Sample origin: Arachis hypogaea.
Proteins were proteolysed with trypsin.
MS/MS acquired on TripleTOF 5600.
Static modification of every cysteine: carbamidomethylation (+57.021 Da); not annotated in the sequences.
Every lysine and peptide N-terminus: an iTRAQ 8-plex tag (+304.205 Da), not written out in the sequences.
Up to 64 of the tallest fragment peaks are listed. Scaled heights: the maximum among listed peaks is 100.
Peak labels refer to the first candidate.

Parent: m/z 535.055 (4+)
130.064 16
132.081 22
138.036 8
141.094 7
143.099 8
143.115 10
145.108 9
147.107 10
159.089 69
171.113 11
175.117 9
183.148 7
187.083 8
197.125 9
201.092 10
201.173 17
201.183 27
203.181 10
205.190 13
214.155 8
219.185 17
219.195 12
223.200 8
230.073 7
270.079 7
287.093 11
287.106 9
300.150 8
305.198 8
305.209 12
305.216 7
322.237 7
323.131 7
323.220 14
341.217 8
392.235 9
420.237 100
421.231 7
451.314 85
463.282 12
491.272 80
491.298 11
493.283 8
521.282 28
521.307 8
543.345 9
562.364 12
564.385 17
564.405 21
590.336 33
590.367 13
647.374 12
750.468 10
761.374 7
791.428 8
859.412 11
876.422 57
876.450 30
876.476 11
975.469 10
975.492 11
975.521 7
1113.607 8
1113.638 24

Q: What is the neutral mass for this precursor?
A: M = (m/z − 1.00728) × 4 = 2136.191 Da.

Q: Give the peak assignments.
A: y1 +K (451.314); y2 +L (564.405); y3 +W (750.468); b1 +D (420.237); b2 +A (491.272); b3 +V (590.336); b4 +G (647.374); b6 +ND (876.450); b7 +V (975.492); b6-17 (859.412); a1 (392.235); a2 (463.282); int AV-28 (143.115); int AV (171.113); immonium W (159.089); cleaved tag (305.209)

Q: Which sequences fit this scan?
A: DAVGNDVVAELWLK [confident]

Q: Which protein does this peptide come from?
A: plastoquinol--plastocyanin reductase (Ahy_A03g015418, A0A445E0E4), residues 107 to 120 (shared; other genes: 1).

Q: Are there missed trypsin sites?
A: No missed cleavages.

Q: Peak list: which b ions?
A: b1, b2, b3, b4, b6 and b7.